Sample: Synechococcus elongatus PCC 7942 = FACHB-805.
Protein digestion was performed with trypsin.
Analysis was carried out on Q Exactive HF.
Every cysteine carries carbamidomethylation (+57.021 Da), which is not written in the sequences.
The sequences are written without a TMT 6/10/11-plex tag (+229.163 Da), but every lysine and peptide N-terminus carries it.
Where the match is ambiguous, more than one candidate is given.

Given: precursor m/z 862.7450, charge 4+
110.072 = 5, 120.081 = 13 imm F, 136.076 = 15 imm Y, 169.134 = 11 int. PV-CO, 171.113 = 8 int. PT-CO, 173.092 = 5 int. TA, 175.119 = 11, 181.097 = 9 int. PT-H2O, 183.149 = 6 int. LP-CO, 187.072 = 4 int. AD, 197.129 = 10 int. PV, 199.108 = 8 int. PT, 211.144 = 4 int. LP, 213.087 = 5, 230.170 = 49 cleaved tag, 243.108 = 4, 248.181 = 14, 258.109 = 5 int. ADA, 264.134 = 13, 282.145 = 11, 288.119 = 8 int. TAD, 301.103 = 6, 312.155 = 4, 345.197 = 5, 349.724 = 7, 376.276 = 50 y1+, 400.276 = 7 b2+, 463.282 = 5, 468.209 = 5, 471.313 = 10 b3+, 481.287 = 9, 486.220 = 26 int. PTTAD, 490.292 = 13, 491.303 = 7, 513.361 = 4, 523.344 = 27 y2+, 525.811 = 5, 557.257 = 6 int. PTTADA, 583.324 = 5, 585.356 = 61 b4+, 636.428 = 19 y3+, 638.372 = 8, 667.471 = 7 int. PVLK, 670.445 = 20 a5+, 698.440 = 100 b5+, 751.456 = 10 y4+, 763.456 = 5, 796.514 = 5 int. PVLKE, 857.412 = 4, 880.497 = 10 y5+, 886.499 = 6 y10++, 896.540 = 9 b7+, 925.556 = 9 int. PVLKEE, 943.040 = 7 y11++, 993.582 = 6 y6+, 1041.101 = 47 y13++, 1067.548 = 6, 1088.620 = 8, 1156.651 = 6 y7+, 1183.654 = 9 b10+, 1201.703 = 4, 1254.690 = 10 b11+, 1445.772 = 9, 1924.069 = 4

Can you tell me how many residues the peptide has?
Its length is 25 residues.

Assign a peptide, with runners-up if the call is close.
1. GLANLPTTADALPVLKEEYIEDLFK 0.99

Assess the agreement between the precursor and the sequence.
m/z (calc) = 862.7453; error = -0.4 ppm.